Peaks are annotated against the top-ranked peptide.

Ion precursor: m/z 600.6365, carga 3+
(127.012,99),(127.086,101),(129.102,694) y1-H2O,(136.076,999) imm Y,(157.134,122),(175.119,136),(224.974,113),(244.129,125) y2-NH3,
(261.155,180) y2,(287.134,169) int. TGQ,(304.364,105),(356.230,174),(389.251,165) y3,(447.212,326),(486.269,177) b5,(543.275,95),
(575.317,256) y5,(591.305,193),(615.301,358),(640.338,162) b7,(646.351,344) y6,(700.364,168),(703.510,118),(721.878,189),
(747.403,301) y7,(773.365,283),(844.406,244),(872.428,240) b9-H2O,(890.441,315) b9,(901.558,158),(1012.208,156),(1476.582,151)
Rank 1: KTGQAPGYSYTAAN(deam)KNK
Certainty: fairly high
Next best: none
Modifications: deamidation on N14
Monoisotopic mass: 1798.8850 Da
Error: +1.5 ppm
Bonds covered: 8 of 16
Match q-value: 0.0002
Taxon: Homo sapiens
Observed mass: 1798.888 Da
Stretches of unproven order: K1-A5, P6-G7, Y8-S9, A13-N14, N16-K17

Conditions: Species listed for the study: Homo sapiens and Mus musculus. Digestion: trypsin. Acquisition instrument: Q Exactive.